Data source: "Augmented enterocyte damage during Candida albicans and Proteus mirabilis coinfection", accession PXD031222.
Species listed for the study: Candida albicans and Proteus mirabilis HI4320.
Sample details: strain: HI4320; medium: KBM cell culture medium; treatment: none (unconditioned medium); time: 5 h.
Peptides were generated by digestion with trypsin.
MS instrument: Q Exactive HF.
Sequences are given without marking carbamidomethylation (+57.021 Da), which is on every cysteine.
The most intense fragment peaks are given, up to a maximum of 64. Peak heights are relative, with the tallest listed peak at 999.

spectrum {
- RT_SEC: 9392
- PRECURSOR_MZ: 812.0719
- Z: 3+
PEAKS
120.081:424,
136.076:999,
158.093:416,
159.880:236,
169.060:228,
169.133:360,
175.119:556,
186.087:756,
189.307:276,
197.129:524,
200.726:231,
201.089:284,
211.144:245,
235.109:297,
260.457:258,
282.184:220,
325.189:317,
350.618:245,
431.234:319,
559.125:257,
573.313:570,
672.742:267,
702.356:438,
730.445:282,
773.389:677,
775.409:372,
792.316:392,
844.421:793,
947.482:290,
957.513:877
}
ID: NADYAEQPVVNYLLAAEAAQQR
Certainty: 90%
Other possibilities: n/a
PTMs: none; Formula: C106H164N30O36; Monoisotopic mass: 2433.1925 Da; Precursor mass error: +0.6 ppm; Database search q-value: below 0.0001; Protein's organism: Proteus mirabilis; Order not shown by the fragments: N1-A2, D3-Q7, P8-L13
Peak annotations:
* 175.119 = y1
* 431.234 = y3
* 573.313 = y5
* 702.356 = y6
* 773.389 = y7
* 844.421 = y8
* 957.513 = y9
* 186.087 = b2
* 792.316 = b7
* 169.060 = b2-17
* 158.093 = a2
* 169.133 = int. PV-28
* 197.129 = int. PV
* 235.109 = int. YA
* 325.189 = int. QPV
* 136.076 = imm. Y